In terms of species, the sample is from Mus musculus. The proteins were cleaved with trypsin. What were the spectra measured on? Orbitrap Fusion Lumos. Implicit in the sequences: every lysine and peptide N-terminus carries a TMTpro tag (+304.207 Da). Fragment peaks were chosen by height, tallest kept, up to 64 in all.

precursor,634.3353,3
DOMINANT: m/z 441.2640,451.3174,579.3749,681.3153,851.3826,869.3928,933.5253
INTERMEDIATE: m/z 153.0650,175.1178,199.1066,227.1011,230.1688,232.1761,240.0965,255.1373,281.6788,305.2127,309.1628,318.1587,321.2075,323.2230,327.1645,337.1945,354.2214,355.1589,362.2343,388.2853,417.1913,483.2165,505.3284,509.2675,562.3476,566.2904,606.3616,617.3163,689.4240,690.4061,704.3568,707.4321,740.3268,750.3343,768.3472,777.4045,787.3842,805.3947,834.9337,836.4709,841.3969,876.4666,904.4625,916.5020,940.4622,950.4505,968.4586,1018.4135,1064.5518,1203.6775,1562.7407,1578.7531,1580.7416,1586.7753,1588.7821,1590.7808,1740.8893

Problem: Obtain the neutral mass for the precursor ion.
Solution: 1899.984 Da = 3 × (m/z − 1.00728).

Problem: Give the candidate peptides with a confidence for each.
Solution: GM[Oxidation]GDSTVPEQQK, probability 0.99

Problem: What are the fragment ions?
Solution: 451.3174 [y1] | 579.3749 [y2] | 707.4321 [y3] | 354.2214 [y3^2] | 836.4709 [y4] | 933.5253 [y5] | 362.2343 [b1] | 509.2675 [b2] | 566.2904 [b3] | 681.3153 [b4] | 768.3472 [b5] | 869.3928 [b6] | 968.4586 [b7] | 562.3476 [y2-NH3] | 281.6788 [y2-NH3^2] | 689.4240 [y3-H2O] | 690.4061 [y3-NH3] | 916.5020 [y5-NH3] | 617.3163 [b4-CH4SO] | 750.3343 [b5-H2O] | 805.3947 [b6-CH4SO] | 851.3826 [b6-H2O] | 904.4625 [b7-CH4SO] | 950.4505 [b7-H2O] | 841.3969 [a6] | 940.4622 [a7] | 199.1066 [internal-PE-CO] | 227.1011 [internal-PE] | 355.1589 [internal-PEQ] | 483.2165 [internal-PEQQ] | 305.2127 [tag ion]